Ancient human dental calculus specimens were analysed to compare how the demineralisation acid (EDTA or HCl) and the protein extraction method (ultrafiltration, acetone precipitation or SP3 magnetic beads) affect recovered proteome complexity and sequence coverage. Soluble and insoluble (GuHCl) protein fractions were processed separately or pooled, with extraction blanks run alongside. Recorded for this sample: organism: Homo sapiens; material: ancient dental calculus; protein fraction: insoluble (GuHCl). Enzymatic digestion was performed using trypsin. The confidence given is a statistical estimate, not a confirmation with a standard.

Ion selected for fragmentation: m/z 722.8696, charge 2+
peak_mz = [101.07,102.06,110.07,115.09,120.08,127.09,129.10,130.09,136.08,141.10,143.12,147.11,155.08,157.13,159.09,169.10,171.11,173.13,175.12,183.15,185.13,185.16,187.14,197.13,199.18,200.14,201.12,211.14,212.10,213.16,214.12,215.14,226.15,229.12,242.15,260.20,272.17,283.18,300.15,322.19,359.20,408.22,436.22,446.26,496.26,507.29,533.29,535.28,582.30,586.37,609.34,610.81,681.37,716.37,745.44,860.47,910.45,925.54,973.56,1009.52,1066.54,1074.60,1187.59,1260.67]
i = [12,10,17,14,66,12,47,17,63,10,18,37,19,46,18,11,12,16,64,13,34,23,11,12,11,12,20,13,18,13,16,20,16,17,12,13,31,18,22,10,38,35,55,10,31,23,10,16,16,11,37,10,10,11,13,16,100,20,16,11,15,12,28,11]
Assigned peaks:
ion	m/z
y1 +R	175.12
y2 +P	272.17
y3 +S	359.20
y4 +H	496.26
y5 +I	609.34
y7 +WD	910.45
y8 +V	1009.52
y9 +G	1066.54
y10 2+ +P	582.30
y11 2+ +G	610.81
b5	436.22
b6 +V	535.28
a2	197.13
a5	408.22
a6	507.29
internal GPG	212.10
Imm-Q	101.07
Imm-H	110.07
Imm-W	159.09
Best candidate: (-17.03)-QLGPGVWDIHSPR
Match probability: 0.99
PTMs: cyclisation to pyroglutamate on the N-terminus
Mass error: -0.9 ppm
Explained intensity: 39%
Bond coverage: 10 of 12
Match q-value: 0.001
Neutral mass: 1443.725 Da